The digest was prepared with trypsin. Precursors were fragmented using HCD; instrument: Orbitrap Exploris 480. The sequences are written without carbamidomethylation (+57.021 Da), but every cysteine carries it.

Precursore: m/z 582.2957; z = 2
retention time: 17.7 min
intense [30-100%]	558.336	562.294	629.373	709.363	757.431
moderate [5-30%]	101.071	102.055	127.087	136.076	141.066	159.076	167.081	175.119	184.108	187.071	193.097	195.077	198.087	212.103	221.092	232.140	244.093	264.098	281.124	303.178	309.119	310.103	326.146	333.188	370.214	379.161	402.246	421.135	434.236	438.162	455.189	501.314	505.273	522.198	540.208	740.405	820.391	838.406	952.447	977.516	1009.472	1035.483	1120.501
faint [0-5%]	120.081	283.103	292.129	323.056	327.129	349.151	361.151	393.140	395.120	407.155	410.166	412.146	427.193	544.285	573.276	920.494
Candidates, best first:
* GEGYQAGVVQR (very high)
PTMs: none; Elemental formula: C49H78N16O17; Calculated monoisotopic mass: 1162.5731 Da; Explained intensity: 40%; Cleavages seen: 9 of 10; Protein match: Glutamyl-tRNA(Gln) amidotransferase subunit A (gatA, A0A2A2UPB7); Protein's organism: Streptomyces albidoflavus; Residues the ladder does not order: G1-E2
Fragment matches:
- 101.071: imm(Q)
- 102.055: imm(E)
- 136.076: imm(Y)
- 159.076: a2
- 175.119: y1
- 187.071: b2
- 244.093: b3
- 303.178: y2
- 349.151: int(GYQ)
- 379.161: a4
- 402.246: y3
- 407.155: b4
- 501.314: y4
- 558.336: y5
- 629.373: y6
- 740.405: y7-NH3
- 757.431: y7
- 920.494: y8
- 977.516: y9